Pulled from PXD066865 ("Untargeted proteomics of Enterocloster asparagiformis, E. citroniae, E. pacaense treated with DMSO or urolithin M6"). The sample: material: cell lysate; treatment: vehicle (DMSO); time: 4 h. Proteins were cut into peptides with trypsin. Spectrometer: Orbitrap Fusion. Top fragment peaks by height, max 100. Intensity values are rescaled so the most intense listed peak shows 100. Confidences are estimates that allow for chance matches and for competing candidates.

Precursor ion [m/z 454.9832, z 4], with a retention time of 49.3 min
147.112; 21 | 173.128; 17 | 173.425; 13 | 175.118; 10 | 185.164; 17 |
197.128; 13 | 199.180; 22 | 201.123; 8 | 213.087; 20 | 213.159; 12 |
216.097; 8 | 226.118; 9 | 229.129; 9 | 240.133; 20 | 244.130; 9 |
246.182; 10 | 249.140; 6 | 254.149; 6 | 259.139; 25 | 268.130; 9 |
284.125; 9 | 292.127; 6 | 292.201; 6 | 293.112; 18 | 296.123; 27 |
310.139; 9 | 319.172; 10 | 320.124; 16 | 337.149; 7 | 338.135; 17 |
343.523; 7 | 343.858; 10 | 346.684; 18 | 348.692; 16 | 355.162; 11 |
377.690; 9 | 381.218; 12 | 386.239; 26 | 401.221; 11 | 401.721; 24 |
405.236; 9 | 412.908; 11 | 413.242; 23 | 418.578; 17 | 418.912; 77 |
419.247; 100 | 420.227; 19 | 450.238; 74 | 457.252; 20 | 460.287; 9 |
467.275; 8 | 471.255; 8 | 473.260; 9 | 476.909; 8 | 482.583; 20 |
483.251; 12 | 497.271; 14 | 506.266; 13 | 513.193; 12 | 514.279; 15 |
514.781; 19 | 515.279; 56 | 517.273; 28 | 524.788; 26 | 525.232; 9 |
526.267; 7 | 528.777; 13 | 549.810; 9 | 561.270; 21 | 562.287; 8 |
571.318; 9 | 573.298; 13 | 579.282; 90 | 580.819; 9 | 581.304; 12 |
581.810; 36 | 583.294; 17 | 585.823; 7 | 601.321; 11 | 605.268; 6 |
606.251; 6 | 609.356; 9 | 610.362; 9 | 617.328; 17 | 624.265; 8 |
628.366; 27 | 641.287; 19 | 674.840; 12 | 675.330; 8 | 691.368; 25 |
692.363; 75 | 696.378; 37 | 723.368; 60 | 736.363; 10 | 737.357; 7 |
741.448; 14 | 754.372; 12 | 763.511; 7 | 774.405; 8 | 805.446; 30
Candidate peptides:
1. NEKPDANDKIIEGM[Oxidation]VK | very strong, 99%
Modifications: oxidation on M14; Elemental formula: C76H129N21O28S; Error: +0.0 ppm; Bonds covered: 12 of 15; Neutral mass: 1815.904 Da; Residues whose order the peaks leave open: N1-K3, G13-M14
Peaks accounted for: 147.11: y1+ | 216.10: a2+ | 226.12: b4-H2O++ | 246.18: y2+ | 284.13: b5-NH3++ | 346.68: y6++ | 355.16: b3-NH3+ | 386.24: y4-CH4SO+ | 413.24: int. IIEG | 450.24: y4+ | 467.28: y8++ | 471.26: int. NDKI | 482.58: y13+++ | 513.19: int. PDAND | 515.28: y5-CH4SO+ | 524.79: y9++ | 549.81: y10-CH4SO++ | 561.27: y5-H2O+ | 573.30: y10-NH3++ | 579.28: y5+ | 581.81: y10++ | 617.33: y11++ | 628.37: y6-CH4SO+ | 641.29: int. PDANDK | 674.84: y12++ | 675.33: y6-NH3+ | 691.37: y13-CH4SO++ | 692.36: y6+ | 723.37: y13++ | 741.45: y7-CH4SO+ | 805.45: y7+